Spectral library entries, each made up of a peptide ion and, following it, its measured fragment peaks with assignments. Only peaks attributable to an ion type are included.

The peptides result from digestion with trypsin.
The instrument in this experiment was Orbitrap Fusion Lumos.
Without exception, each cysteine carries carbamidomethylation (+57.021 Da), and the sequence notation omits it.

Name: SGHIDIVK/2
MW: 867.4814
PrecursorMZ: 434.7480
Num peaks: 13
110.071 54 imm. H
129.102 69 y1-H2O
130.086 75 y1-NH3
147.113 100 y1
246.182 43 y2
308.171 45 int GHI
359.267 17 y3
395.204 9 b4
474.294 21 y4
492.219 17 b5-H2O
510.229 96 b5
595.321 29 a6
623.312 50 b6
Certainty: probable

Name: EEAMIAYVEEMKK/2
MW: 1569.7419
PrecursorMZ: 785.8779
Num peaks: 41
102.055 4 a1
104.052 6 imm. M
129.102 14 y1-H2O
130.086 3 y1-NH3
136.075 3 imm. Y
147.112 5 y1
175.089 3 int AM-CO
201.087 4 int EA
203.084 6 int AM
231.098 20 a2
235.107 4 int AY
241.081 13 b2-H2O
257.197 3 y2-H2O
259.092 33 b2
260.142 8 int MK
263.139 2 int YV
275.208 9 y2
312.118 45 b3-H2O
316.169 7 int AMI
330.128 72 b3
334.174 4 int AYV
348.193 3 int IAY
358.162 8 int VEE
406.249 12 y3
433.175 5 a4
443.159 15 b4-H2O
461.169 16 b4
521.223 6 int YVEE
535.291 10 y4
556.245 5 b5-H2O
574.254 3 b5
627.278 5 b6-H2O
646.321 4 y5-H2O
647.308 2 y5-NH3
664.332 17 y5
763.401 19 y6
926.463 43 y7
997.500 100 y8
1110.585 29 y9
1241.623 18 y10
1312.660 14 y11
Certainty: secure